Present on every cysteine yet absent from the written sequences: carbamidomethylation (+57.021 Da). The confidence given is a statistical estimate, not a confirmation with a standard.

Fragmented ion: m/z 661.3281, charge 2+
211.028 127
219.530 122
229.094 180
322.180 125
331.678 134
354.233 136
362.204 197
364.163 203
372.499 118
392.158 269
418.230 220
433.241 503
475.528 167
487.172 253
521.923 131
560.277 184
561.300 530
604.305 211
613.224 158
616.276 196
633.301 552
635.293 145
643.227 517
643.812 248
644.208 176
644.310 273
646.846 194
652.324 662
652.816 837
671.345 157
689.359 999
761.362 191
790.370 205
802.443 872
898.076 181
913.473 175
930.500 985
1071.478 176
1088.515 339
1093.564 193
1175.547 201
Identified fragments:
362.204,y3
433.241,y4
561.300,y5
689.359,y6
802.443,y7
930.500,y8
1093.564,y9
604.305,y11²⁺
229.094,b3
392.158,b4
633.301,b6
761.362,b7
1088.515,b10
1175.547,b11
671.345,y6-H2O
913.473,y8-NH3
616.276,b6-NH3
1071.478,b10-NH3
364.163,a4
652.324,prec-H2O²⁺
652.816,prec-NH3²⁺
What it could be:
1. NGGYQIQQAQSK, firm
PTMs: none; Monoisotopic mass: 1320.6422 Da; Mass error: -0.4 ppm; Explained intensity: 69%; Cleavages seen: 10 of 11; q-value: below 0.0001; Neutral mass: 1320.642 Da; Order taken from the database: none

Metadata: Sample organism: Staphylococcus aureus. Experimental condition: strain: USA300 JE2; material: cells; medium: tryptic soy agar with 100 mM MgCl2; time: 24 h growth; extract: streptavidin enrichment of probe-labelled proteins. The protein sample was treated with trypsin for digestion. Fragmentation was carried out by CID, with LTQ Orbitrap as the instrument.